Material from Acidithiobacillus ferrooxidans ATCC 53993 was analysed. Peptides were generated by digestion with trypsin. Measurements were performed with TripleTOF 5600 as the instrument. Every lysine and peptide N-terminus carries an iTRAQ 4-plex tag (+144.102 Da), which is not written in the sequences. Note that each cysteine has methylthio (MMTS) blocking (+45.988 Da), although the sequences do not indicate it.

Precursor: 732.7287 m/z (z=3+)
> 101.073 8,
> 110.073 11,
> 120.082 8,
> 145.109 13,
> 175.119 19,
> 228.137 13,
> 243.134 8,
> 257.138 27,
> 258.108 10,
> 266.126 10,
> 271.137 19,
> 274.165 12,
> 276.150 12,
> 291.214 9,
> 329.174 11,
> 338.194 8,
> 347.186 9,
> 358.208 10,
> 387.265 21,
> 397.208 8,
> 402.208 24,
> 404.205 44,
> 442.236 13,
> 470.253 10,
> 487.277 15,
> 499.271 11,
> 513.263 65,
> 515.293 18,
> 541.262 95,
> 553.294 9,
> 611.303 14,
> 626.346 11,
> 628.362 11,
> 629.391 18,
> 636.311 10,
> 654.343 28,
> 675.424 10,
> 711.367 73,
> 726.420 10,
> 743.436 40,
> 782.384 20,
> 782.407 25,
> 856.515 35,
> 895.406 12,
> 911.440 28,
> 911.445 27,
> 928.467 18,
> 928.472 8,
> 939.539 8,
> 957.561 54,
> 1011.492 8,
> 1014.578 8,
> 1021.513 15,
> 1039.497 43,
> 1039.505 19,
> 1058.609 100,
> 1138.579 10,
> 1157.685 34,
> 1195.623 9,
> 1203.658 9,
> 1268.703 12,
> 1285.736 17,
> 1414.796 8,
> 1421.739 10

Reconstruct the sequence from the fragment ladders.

For precursor m/z 732.7287 and charge 3+: neutral mass 2195.164 Da.

y ions: C-terminus first, starting mass water plus a proton (19.018):
y1 175.119: +156.101 = R
y3 387.265: +212.146 = possibly L/I + V (order not shown)
y5 629.391: +242.126 = possibly E + L/I (order not shown)
y6 743.436: +114.045 = N
y7 856.515: +113.079 = L/I
y8 957.561: +101.046 = T
y9 1058.609: +101.048 = T
y10 1157.685: +99.076 = V
y11 1285.736: +128.051 = Q
y12 1414.796: +129.060 = E
Difference between MH+ and the last y ion: 781.38 = unidentified residues

Take a proton (1.007) as the start and read the b series from the N-terminus:
b1 276.150: +275.143 = M with the terminal +144.10
b2 347.186: +71.036 = A
b3 404.205: +57.019 = G
b4 541.262: +137.057 = H
b5 654.343: +113.081 = L/I
b6 711.367: +57.024 = G
b7 782.407: +71.040 = A
b8 911.445: +129.038 = E
b9 1039.505: +128.060 = Q
b10 1138.579: +99.074 = V

That gives MAGHLGAEQVTTLN[242.126 Da][212.146 Da]R; these steps do not settle the rest. L = Leu or Ile.

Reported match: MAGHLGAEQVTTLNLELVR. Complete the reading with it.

LE accounts for the 242.126 gap (calc. 242.127).
LV accounts for the 212.146 gap (calc. 212.152).
The peptide's calculated mass is 2195.185 Da.

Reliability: confident, 99%
Peak labels:
* 110.073 = immonium H
* 145.109 = cleaved tag
* 175.119 = y1
* 243.134 = internal LE
* 258.108 = internal EQ
* 271.137 = b4^2
* 276.150 = b1
* 329.174 = b2-18
* 347.186 = b2
* 387.265 = y3
* 404.205 = b3
* 541.262 = b4
* 611.303 = b11-18^2
* 629.391 = y5
* 654.343 = b5
* 711.367 = b6
* 726.420 = y6-17
* 743.436 = y6
* 782.407 = b7
* 856.515 = y7
* 911.445 = b8
* 939.539 = y8-18
* 957.561 = y8
* 1021.513 = b9-18
* 1039.505 = b9
* 1058.609 = y9
* 1138.579 = b10
* 1157.685 = y10
* 1268.703 = y11-17
* 1285.736 = y11
* 1414.796 = y12